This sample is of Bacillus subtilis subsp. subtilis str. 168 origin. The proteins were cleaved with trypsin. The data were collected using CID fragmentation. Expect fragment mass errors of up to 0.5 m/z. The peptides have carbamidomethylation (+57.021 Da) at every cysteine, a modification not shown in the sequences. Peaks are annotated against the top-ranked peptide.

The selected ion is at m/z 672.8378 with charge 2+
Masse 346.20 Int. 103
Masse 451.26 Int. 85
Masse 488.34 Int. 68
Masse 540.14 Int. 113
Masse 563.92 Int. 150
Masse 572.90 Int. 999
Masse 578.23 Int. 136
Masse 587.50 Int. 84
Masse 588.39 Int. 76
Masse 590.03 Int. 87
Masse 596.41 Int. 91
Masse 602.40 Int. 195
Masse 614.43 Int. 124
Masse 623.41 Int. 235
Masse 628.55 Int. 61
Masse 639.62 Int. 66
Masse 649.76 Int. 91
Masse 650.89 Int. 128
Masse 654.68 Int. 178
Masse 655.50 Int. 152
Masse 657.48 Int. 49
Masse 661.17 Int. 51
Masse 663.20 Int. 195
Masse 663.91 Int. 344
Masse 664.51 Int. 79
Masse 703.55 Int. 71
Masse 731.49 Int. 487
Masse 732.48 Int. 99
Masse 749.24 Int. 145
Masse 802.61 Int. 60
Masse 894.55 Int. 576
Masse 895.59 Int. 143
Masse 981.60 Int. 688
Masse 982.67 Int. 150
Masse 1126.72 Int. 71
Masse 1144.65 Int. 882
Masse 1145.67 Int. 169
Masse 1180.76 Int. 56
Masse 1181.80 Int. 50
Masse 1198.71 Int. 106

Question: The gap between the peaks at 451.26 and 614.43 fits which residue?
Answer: The step is 163.17; tyrosine (Y) has residue mass 163.06 and matches it.

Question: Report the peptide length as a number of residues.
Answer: Peptide length = 11 residues.

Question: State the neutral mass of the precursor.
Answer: With 1.00728 as the proton mass, (m/z − 1.00728) × 2 = 1343.661 Da.

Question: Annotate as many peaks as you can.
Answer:
346.20 b3-H2O
451.26 b4
488.34 y4
563.92 y9-H2O²⁺
572.90 y9²⁺
596.41 b5-H2O
602.40 y5
614.43 b5
623.41 y10²⁺
663.91 prec-H2O²⁺
731.49 y6
732.48 y6 isotope
894.55 y7
895.59 y7 isotope
981.60 y8
982.67 y8 isotope
1126.72 y9-H2O
1144.65 y9
1145.67 y9 isotope
1180.76 b10-H2O
1181.80 b10-H2O isotope
1198.71 b10

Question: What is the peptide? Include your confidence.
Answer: VTYSYENDLLK
Estimated probability: 99%

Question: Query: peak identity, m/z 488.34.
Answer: For m/z 488.34, the assignment is y4: the last 4 residues (DLLK), charge 1+.

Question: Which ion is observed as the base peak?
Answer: The peak at m/z 572.90 is the ion y9²⁺, which here means the last 9 residues (YSYENDLLK), charge 2+.

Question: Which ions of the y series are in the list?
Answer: y4, y5, y6, y7, y8, y9 and y10.

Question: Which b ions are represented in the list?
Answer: b4, b5 and b10.